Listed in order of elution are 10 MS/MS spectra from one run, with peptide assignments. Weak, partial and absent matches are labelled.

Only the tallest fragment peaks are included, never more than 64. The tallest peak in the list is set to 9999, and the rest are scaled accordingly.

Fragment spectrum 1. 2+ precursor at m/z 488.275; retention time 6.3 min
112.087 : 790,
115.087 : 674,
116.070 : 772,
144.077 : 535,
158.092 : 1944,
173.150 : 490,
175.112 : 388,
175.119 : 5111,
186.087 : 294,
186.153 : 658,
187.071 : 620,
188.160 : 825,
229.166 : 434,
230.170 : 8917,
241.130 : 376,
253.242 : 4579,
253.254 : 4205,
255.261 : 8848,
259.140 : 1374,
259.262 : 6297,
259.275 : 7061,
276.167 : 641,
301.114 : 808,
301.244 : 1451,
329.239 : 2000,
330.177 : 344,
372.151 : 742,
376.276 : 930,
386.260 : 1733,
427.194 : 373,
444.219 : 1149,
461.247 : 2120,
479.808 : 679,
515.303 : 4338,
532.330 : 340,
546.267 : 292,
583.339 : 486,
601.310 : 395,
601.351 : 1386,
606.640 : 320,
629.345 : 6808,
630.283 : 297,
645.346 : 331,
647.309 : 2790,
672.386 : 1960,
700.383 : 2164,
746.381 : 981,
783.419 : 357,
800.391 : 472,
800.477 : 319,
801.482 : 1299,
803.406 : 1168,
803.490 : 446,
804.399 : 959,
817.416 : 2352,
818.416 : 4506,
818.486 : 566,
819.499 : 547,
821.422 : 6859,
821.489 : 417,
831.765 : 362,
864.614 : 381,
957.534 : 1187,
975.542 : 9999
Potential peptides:
* (tmt)-VADNATR | 0.40
* (tmt)-VANDATR | 0.10
* another sequence or form | 0.50
Two adjacent residues could be the other way round.
Ions assigned (top candidate):
112.087  imm. R-NH3
158.092  y1-NH3
175.119  y1
230.170  tag ion
259.140  y2-NH3
276.167  y2
301.114  int(ADN)
301.244  a1
329.239  b1
330.177  y3-NH3
372.151  int(ADNA)
444.219  y4-NH3
461.247  y4
515.303  b3
601.351  a4
629.345  b4
630.283  y6-NH3
647.309  y6
672.386  a5
700.383  b5
783.419  b6-H2O
975.542  precursor

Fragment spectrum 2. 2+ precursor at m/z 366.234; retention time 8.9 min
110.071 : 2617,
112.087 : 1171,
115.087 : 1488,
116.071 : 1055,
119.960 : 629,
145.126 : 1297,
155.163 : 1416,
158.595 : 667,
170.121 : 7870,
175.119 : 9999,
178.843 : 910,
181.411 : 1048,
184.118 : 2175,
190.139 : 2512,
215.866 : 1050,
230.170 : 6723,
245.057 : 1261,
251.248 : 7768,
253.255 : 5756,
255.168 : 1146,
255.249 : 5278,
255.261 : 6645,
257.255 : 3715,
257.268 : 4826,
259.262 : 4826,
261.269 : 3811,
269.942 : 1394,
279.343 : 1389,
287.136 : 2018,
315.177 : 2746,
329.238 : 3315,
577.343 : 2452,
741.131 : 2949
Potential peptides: no confident match

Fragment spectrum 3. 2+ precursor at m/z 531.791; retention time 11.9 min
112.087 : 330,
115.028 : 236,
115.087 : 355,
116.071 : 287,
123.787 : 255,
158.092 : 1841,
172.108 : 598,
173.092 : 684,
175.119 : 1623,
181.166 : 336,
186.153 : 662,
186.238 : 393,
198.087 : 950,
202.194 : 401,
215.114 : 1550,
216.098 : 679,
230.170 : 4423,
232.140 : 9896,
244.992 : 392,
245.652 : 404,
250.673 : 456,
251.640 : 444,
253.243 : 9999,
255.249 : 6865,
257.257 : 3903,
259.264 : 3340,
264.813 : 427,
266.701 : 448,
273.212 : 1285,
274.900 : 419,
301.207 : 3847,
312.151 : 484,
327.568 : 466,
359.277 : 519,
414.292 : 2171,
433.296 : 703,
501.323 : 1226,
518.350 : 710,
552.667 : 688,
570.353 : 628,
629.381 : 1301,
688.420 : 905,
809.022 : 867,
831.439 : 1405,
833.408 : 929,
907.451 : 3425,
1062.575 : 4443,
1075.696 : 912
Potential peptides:
* (tmt)-ALSQSDGR | 0.85
* another sequence or form | 0.15
Ions assigned:
112.087  imm. R-NH3
158.092  y1-NH3
175.119  y1
215.114  y2-NH3
230.170  tag ion
232.140  y2
273.212  a1
301.207  b1
414.292  b2
501.323  b3
629.381  b4
831.439  b6
1062.575  precursor

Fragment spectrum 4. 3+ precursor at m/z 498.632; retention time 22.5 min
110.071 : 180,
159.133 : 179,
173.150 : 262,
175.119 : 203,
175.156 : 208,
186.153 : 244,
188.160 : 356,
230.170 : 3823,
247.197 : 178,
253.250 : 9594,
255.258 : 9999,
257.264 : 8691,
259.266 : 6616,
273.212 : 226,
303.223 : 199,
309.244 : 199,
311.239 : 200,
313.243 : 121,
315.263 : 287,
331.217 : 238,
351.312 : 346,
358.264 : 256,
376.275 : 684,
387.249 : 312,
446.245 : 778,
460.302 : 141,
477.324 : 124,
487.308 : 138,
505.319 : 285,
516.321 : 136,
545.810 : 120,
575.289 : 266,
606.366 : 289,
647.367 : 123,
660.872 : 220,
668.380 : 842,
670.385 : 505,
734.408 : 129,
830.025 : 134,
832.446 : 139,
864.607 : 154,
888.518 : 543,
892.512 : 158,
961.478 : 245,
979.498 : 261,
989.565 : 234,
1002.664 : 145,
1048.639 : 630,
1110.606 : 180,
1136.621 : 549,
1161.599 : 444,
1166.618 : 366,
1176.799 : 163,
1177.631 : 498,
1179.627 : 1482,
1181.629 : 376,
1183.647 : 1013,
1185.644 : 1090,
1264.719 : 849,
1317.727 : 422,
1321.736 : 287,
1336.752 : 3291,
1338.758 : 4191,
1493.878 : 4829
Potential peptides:
* (tmt)-TDEGK(tmt)EK(tmt) | 0.65
* another sequence or form | 0.35
Ions assigned:
230.170  tag ion
303.223  a1
331.217  b1
358.264  y1-H2O
376.275  y1
446.245  b2
460.302  y4²⁺
487.308  y2-H2O
505.319  y2
575.289  b3
989.565  b5
1048.639  y5
1493.878  precursor

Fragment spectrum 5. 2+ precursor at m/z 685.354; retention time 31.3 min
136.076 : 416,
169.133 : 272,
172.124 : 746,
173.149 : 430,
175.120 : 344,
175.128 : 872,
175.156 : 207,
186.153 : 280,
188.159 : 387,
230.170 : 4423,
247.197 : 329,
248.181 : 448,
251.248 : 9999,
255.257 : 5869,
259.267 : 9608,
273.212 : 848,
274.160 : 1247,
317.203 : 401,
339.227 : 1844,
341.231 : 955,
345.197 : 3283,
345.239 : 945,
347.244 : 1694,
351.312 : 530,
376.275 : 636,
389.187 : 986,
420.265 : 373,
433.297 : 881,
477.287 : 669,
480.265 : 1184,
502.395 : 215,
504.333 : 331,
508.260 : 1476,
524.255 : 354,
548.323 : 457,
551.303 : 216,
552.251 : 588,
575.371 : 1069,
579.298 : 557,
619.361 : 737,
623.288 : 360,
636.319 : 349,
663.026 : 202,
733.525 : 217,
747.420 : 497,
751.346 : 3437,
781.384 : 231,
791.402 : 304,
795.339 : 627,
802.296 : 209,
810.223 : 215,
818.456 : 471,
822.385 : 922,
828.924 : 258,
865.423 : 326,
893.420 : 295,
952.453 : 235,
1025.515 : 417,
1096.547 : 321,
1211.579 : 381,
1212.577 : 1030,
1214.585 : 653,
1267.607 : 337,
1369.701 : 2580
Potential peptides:
* (tmt)-DYENDQK(tmt) | 0.45
* another sequence or form | 0.55
Ions assigned:
136.076  imm. Y
230.170  tag ion
317.203  a1
345.197  b1
376.275  y1
480.265  a2
504.333  y2
508.260  b2
619.361  y3
751.346  b4
1025.515  y6
1369.701  precursor

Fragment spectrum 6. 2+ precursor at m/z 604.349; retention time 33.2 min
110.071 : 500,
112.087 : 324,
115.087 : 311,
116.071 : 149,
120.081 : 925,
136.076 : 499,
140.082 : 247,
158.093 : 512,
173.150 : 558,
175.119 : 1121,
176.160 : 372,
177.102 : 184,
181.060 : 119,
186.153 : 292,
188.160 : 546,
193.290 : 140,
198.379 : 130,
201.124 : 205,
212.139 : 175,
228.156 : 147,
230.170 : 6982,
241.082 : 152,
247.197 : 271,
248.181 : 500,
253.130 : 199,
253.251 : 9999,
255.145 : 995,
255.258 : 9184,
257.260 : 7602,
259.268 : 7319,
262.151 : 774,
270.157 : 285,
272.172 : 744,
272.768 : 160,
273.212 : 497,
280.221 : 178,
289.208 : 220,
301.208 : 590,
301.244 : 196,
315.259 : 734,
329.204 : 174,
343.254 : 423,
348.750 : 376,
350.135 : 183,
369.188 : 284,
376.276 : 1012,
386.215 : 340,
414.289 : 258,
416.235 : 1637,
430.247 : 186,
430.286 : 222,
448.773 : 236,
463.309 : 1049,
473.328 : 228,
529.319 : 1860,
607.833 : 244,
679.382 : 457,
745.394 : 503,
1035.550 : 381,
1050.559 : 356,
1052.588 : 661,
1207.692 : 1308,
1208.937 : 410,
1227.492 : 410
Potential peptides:
* (tmt)-LADTDSK(tmt) | 0.65
* another sequence or form | 0.35
Ions assigned:
230.170  tag ion
315.259  a1
343.254  b1
376.276  y1
414.289  b2
463.309  y2
529.319  b3
679.382  y4
745.394  b5
1207.692  precursor

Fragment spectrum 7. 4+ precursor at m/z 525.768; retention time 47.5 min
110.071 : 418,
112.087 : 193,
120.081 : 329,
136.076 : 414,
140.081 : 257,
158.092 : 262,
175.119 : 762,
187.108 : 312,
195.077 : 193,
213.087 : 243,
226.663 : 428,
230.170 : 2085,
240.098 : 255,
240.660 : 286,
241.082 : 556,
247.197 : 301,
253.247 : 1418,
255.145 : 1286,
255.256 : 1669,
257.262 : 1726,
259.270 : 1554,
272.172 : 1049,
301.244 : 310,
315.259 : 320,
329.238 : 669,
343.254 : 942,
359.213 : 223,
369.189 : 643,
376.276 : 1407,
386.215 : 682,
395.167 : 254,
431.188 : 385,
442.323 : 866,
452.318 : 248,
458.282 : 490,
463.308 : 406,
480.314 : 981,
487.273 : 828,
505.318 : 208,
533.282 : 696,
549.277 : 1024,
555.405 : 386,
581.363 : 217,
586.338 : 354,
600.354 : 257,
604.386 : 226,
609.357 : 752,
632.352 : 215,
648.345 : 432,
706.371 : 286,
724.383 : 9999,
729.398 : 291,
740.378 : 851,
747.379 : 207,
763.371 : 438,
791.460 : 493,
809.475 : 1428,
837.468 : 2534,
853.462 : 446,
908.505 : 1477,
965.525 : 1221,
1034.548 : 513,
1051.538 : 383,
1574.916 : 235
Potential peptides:
* (tmt)-HIETYENM(ox)LM(ox)NSK(tmt) | 0.40
* another sequence or form | 0.60
Ions assigned:
110.071  imm. H
136.076  imm. Y
230.170  tag ion
240.660  b2²⁺
376.276  y1
452.318  a2
463.308  y2
480.314  b2
581.363  a3
609.357  b3
706.371  y4-H2O
724.383  y4
837.468  y5
1034.548  y7-CH4SO

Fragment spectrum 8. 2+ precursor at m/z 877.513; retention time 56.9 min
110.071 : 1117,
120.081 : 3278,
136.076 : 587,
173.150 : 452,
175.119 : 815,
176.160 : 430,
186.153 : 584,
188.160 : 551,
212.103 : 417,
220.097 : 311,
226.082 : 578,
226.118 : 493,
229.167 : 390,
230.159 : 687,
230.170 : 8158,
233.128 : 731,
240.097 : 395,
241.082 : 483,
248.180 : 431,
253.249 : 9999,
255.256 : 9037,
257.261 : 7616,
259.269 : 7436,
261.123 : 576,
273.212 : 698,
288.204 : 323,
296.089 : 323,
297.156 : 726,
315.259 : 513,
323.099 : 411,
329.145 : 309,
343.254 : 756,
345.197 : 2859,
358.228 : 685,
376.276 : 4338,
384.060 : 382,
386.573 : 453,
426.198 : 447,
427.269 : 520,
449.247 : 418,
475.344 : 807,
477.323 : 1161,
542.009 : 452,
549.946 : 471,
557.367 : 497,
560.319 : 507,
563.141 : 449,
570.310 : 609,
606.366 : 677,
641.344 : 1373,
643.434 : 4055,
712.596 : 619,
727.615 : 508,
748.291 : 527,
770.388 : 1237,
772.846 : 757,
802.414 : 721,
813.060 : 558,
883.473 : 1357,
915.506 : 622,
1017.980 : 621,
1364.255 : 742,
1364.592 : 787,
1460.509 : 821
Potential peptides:
* (tmt)-DPQAELIDPAVK(tmt) | 0.90
Ions assigned:
230.170  tag ion
345.197  b1
376.276  y1
427.269  y6-H2O²⁺
475.344  y2
570.310  b3
641.344  b4
643.434  y4
770.388  b5
883.473  b6

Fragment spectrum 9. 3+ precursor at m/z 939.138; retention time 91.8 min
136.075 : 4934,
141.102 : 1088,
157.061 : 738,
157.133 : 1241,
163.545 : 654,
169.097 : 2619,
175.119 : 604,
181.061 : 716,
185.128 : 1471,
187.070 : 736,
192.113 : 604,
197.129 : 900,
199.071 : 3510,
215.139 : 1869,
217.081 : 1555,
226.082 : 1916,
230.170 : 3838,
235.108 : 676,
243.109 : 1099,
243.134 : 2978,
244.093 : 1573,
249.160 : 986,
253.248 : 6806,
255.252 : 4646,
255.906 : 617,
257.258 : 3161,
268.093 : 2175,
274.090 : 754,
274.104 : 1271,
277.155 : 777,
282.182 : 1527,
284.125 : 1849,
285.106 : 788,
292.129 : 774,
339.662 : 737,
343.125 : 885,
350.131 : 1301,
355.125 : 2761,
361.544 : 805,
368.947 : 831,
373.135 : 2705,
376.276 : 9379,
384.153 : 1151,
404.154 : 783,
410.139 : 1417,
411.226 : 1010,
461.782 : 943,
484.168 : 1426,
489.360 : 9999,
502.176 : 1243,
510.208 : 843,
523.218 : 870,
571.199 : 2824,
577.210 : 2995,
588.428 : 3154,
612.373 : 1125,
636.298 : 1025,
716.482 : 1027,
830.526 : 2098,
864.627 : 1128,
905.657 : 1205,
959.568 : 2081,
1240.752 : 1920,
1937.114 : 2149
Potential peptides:
* (ac)-SSSSEGYAIELYMDPALENQVLK(tmt) | 0.90
Ions assigned:
136.075  imm. Y
199.071  b2-H2O
217.081  b2
230.170  tag ion
274.104  int(SEG)
282.182  int(PAL)
284.125  int(DPA)
292.129  int(GYA)
373.135  b4-H2O
376.276  y1
410.139  int(YMD)
411.226  int(PALE)
489.360  y2
502.176  b5-H2O
523.218  int(LYMD)
577.210  b6
588.428  y3
716.482  y4
830.526  y5
959.568  y6
1240.752  y9

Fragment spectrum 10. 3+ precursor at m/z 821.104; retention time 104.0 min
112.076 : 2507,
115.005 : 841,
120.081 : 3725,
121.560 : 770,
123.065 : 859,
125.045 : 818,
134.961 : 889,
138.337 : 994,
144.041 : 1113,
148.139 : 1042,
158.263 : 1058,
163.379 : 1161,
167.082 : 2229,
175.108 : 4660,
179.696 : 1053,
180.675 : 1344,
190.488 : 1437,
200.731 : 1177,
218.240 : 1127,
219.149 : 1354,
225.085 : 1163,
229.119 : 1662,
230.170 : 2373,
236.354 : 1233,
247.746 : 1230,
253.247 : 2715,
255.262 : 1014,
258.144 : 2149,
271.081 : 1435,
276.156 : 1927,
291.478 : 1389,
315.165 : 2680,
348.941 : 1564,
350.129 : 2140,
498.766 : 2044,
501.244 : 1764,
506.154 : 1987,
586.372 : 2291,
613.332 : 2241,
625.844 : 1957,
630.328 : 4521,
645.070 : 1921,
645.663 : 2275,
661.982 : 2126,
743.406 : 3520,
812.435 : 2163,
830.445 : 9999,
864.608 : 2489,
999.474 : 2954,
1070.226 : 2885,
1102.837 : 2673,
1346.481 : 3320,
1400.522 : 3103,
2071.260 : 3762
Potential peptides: unassigned

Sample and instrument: Taxonomy: Lathyrus oleraceus subsp. oleraceus. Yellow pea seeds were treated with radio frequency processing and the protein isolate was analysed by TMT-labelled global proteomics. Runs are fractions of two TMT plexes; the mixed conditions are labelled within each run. Sample conditions: material: seed protein isolate. Protease for the digest: trypsin. Instrument for these spectra: Q Exactive.